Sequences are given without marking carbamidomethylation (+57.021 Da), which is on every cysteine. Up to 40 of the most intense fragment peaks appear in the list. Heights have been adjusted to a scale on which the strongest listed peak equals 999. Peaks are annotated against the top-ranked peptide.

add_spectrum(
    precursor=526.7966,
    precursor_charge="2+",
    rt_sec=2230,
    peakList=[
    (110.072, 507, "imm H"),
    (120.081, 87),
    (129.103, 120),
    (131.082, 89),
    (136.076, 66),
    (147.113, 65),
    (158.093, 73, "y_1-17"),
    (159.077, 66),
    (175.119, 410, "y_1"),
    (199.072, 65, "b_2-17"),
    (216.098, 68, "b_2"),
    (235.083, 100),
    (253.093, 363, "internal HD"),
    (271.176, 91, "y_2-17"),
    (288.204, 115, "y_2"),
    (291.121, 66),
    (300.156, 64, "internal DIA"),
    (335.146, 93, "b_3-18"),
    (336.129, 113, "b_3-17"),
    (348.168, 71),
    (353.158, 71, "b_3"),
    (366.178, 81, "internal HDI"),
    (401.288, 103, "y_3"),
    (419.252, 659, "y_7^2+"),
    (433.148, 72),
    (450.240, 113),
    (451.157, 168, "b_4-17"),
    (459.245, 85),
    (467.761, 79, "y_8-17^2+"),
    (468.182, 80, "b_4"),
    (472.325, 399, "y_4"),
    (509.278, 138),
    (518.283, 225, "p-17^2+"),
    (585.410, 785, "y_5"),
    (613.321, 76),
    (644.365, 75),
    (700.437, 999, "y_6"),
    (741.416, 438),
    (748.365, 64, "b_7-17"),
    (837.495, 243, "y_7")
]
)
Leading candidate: TNHDIALLR
Chance of being right: 99%
Modifications: none; Residues the ladder does not order: T1-N2

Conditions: Sample from Homo sapiens. Fragmented by HCD.